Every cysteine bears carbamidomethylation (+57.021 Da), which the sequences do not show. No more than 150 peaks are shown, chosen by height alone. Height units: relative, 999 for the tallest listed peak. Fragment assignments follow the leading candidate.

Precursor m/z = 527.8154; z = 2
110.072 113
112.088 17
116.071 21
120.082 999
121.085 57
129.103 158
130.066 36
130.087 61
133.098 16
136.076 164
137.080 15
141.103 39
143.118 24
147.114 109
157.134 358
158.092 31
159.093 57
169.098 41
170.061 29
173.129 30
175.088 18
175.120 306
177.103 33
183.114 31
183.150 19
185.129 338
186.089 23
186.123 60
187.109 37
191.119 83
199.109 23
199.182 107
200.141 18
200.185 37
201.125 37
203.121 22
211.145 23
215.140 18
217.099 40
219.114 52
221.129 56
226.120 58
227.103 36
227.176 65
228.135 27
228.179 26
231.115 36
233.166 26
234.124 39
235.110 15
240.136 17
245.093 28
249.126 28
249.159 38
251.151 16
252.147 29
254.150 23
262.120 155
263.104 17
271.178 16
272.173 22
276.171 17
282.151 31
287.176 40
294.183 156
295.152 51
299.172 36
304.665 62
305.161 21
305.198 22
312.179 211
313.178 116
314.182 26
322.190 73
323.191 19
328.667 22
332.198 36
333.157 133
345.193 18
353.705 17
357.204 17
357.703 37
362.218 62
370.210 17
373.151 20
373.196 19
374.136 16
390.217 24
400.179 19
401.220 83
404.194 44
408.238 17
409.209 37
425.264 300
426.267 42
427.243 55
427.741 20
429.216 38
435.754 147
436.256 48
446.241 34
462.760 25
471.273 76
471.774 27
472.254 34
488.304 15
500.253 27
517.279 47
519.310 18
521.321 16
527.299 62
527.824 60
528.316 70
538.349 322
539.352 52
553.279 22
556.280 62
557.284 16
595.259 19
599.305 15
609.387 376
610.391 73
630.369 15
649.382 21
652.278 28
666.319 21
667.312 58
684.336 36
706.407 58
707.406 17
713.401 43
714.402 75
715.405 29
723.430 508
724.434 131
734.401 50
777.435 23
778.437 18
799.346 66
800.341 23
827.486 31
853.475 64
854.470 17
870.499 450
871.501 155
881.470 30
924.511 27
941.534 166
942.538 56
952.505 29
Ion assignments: 175.12: y1 +R | 312.18: y2 +H | 425.26: y3 +I | 538.35: y4 +L | 609.39: y5 +A | 305.20: y5^2 | 723.43: y6 +N | 362.22: y6^2 | 870.50: y7 +F | 435.75: y7^2 | 941.53: y8 +A | 471.27: y8^2 | 185.13: b2 +LA | 332.20: b3 +F | 446.24: b4 +N | 517.28: b5 +A | 630.37: b6 +L | 158.09: y1-NH3 | 295.15: y2-NH3 | 408.24: y3-NH3 | 521.32: y4-NH3 | 706.41: y6-NH3 | 353.71: y6-NH3^2 | 853.48: y7-NH3 | 427.24: y7-NH3^2 | 924.51: y8-NH3 | 462.76: y8-NH3^2 | 429.22: b4-NH3 | 500.25: b5-NH3 | 157.13: a2 | 186.09: NA internal | 191.12: AF-CO internal | 199.18: LI-CO internal | 219.11: AF internal | 227.18: LI internal | 234.12: FN-CO internal | 251.15: IH internal | 262.12: FN internal | 299.17: NAL internal | 333.16: AFN internal | 404.19: AFNA internal | 110.07: Imm-H | 112.09: Imm-R-NH3 | 120.08: Imm-F | 121.09: Imm-F+i | 200.19: LI-CO internal+i | 426.27: y3+i | 427.74: y7-NH3^2+i | 436.26: y7^2+i | 471.77: y8^2+i | 539.35: y4+i | 610.39: y5+i | 707.41: y6-NH3+i | 724.43: y6+i | 854.47: y7-NH3+i | 871.50: y7+i | 942.54: y8+i
Candidate: LAFNALIHR [99%]
Molecular formula: C49H79N15O11; Calculated monoisotopic mass: 1053.6083 Da; Error: +7.5 ppm; Bonds covered: 8 of 8; Cleavage: one end was not made by the enzyme

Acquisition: Origin (species): Homo sapiens. Digested with trypsin. Spectra from Q Exactive, fragmentation method HCD.